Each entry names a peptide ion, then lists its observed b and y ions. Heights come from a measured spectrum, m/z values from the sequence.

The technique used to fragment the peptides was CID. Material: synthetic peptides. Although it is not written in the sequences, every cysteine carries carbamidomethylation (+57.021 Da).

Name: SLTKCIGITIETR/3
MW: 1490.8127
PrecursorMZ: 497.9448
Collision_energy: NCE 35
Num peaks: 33
175.1190 40 y1
201.1234 120 b2
203.1082 10 y3^2
215.6366 100 b4^2
259.6503 70 y4^2
276.1666 190 y2
295.6520 30 b5^2
302.1711 40 b3
310.1741 519 y5^2
352.1940 100 b6^2
366.7162 240 y6^2
380.7047 150 b7^2
395.2269 90 y7^2
405.2092 949 y3
430.2660 110 b4
437.2468 470 b8^2
451.7689 340 y8^2
487.7706 999 b9^2
518.2933 769 y4
531.7842 90 y9^2
544.3126 280 b10^2
590.2966 110 b5
595.8317 110 y10^2
608.8339 210 b11^2
619.3409 909 y5
646.3556 400 y11^2
659.3578 140 b12^2
703.3807 110 b6
732.4250 80 y6
760.4022 320 b7
789.4465 60 y7
873.4863 350 b8
974.5339 50 b9

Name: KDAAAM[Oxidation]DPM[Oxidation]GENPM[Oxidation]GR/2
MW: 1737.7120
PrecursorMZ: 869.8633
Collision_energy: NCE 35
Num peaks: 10
476.2286 114 y4
510.7155 29 y9^2
590.2715 114 y5
719.3141 999 y6
748.3024 57 y14^2
805.8158 628 y15^2
1020.4125 885 b10
1135.4507 57 y10
1149.4551 57 b11
1263.4980 57 b12

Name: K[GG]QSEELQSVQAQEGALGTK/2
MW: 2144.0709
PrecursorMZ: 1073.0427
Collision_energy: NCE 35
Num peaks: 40
305.1819 30 y3
371.2037 90 b2
418.2660 110 y4
458.2358 40 b3
489.3031 30 y5
546.3246 250 y6
551.2986 10 y11^2
587.2784 90 b4
658.8439 10 y13^2
675.3672 210 y7
715.3859 30 y14^2
716.3210 130 b5
803.4258 210 y8
828.8948 10 b14^2
829.4050 320 b6
844.4285 10 y16^2
874.4629 579 y9
887.9445 10 y17^2
920.9554 20 b16^2
951.9738 10 y18^2
957.4636 470 b7
999.9900 40 b18^2
1002.5214 849 y10
1044.4956 180 b8
1101.5898 310 y11
1143.5641 490 b9
1188.6219 999 y12
1271.6227 280 b10
1316.6804 460 y13
1342.6598 200 b11
1429.7645 350 y14
1470.7183 150 b12
1558.8071 190 y15
1599.7609 170 b13
1656.7823 40 b14
1687.8497 110 y16
1727.8195 120 b15
1774.8817 420 y17
1840.9036 150 b16
1897.9250 20 b17

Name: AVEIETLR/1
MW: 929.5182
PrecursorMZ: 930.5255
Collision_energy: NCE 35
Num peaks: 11
288.2030 30 y2
300.1554 50 b3
389.2507 280 y3
413.2395 60 b4
518.2933 30 y4
542.2820 40 b5
631.3774 999 y5
643.3297 50 b6
756.4138 20 b7
760.4199 60 y6
859.4883 30 y7

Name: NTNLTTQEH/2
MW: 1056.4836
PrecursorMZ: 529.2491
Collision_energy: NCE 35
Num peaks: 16
156.0768 28 y1
216.0979 380 b2
285.1194 141 y2
330.1408 113 b3
413.1779 169 y3
421.7038 98 y7^2
443.2249 464 b4
472.2276 253 y8^2
514.2256 633 y4
544.2725 70 b5
615.2733 929 y5
645.3203 28 b6
728.3574 464 y6
773.3788 28 b7
842.4003 999 y7
902.4214 28 b8

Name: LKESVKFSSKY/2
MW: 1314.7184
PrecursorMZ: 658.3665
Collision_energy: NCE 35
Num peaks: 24
242.1863 100 b2
310.1761 30 y2
316.1579 20 y5^2
371.2289 110 b3
397.2082 40 y3
429.7396 10 y7^2
458.2609 20 b4
473.2556 10 y8^2
484.2402 80 y4
503.7820 20 b9^2
537.7769 100 y9^2
557.3293 130 b5
567.8295 999 b10^2
601.8244 190 y10^2
631.3086 190 y5
685.4243 70 b6
759.4036 210 y6
832.4927 80 b7
858.4720 110 y7
919.5247 70 b8
945.5040 240 y8
1006.5568 90 b9
1074.5466 460 y9
1134.6517 10 b10

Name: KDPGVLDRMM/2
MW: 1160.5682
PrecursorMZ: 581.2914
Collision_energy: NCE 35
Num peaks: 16
244.1292 140 b2
341.1819 30 b3
437.1999 80 y3
441.2456 10 b8^2
459.7304 400 y8^2
497.2718 60 b5
506.7658 40 b9^2
517.2439 90 y9^2
552.2269 70 y4
610.3559 10 b6
665.3109 230 y5
725.3828 60 b7
764.3793 40 y6
821.4008 70 y7
918.4536 999 y8
1033.4805 150 y9

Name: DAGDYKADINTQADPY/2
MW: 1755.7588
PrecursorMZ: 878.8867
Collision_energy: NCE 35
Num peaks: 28
279.1339 330 y2
359.1198 20 b4
394.1609 120 y3
465.1980 30 y4
522.1830 50 b5
593.2566 50 y5
646.7913 20 b12^2
650.2780 30 b6
682.3099 10 b13^2
694.3043 70 y6
699.8304 20 y12^2
721.3151 60 b7
739.8234 70 b14^2
785.8546 60 y14^2
788.3497 50 b15^2
808.3472 210 y7
836.3421 90 b8
921.4312 50 y8
949.4261 360 b9
1036.4581 30 y9
1063.4691 110 b10
1107.4952 60 y10
1164.5167 110 b11
1235.5902 50 y11
1292.5753 160 b12
1363.6124 250 b13
1398.6536 30 y12
1478.6394 999 b14

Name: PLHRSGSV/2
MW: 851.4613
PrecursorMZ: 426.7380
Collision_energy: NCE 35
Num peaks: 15
205.1183 40 y2
211.1441 210 b2
321.6695 789 y6^2
324.6824 40 b6^2
348.2030 70 b3
349.1718 40 y4
368.1985 240 b7^2
378.2116 230 y7^2
504.3041 80 b4
505.2729 220 y5
591.3362 20 b5
642.3318 999 y6
648.3576 40 b6
735.3896 30 b7
755.4158 100 y7